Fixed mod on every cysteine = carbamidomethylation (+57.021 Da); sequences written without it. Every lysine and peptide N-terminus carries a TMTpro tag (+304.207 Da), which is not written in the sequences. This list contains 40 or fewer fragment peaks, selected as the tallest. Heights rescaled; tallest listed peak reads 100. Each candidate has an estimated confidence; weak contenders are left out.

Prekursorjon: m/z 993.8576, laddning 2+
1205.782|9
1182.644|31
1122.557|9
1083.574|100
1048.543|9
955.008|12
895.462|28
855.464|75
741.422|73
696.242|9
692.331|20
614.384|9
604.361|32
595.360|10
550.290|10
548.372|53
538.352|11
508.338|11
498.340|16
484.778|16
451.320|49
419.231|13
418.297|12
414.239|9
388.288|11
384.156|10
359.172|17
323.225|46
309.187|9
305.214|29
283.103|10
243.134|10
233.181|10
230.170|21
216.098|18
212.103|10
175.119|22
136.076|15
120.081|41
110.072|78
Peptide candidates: no peptide assigned

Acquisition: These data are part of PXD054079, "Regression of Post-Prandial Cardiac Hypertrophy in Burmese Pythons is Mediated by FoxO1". Source organism: Python bivittatus. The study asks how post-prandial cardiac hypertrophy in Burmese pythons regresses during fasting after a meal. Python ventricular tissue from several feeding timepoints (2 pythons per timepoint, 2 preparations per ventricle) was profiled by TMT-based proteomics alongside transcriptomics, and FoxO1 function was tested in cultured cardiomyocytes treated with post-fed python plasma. The sample: material: heart ventricle tissue; mixed: pooled feeding timepoints (TMT multiplex). The protease used was trypsin. Measurements were performed with Q Exactive HF-X as the instrument. Fragment peaks have been charge-reduced to 1+ wherever their charge could be determined.